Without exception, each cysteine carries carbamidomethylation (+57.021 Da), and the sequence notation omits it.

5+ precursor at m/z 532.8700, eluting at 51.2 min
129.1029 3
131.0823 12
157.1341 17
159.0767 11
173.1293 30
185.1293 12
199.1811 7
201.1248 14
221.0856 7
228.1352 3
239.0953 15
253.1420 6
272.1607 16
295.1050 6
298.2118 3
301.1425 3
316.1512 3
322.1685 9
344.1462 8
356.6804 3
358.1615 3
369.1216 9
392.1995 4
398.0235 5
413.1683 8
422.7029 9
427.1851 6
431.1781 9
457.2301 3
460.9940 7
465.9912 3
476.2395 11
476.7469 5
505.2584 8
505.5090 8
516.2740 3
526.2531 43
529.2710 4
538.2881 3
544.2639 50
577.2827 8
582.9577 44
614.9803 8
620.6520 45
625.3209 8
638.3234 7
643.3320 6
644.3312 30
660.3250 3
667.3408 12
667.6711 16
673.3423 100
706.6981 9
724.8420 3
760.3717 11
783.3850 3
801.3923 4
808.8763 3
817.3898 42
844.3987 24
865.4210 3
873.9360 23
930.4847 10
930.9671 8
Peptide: TVN[Deamidated]DIVSALLNAEDEKREEEKEK
Probability correct: 0.90
Formula: C111H186N30O45
Precursor mass error: -2.0 ppm
Matched intensity: 72%
Backbone bonds with an ion: 13 of 22
Species: Homo sapiens
Observed mass: 2659.314 Da
Order not shown by the fragments: T1-V2, D14-E15, K16-K23
Interpreted peaks: 538.2881 = y(8)^2+; 660.3250 = y(10)^2+; 724.8420 = y(11)^2+; 760.3717 = y(12)^2+; 817.3898 = y(13)^2+; 873.9360 = y(14)^2+; 582.9577 = y(14)^3+; 930.4847 = y(15)^2+; 620.6520 = y(15)^3+; 644.3312 = y(16)^3+; 673.3423 = y(17)^3+; 201.1248 = b(2); 316.1512 = b(3); 431.1781 = b(4); 544.2639 = b(5); 643.3320 = b(6); 801.3923 = b(8); 129.1029 = y(1)-H2O; 516.2740 = y(4)-NH3; 808.8763 = y(13)-NH3^2+; 865.4210 = y(14)-NH3^2+; 413.1683 = b(4)-H2O; 526.2531 = b(5)-H2O; 625.3209 = b(6)-H2O; 783.3850 = b(8)-H2O; 173.1293 = a(2); 529.2710 = p-H2O^5+; 131.0823 = SA-CO internal; 157.1341 = AL-CO internal; 159.0767 = SA internal; 185.1293 = AL internal; 228.1352 = LN internal; 272.1607 = SAL internal; 298.2118 = ALL internal; 344.1462 = N[Deamidated]DI internal

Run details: Species: Homo sapiens. Enzymatic digestion was performed using trypsin. The data were collected using HCD fragmentation.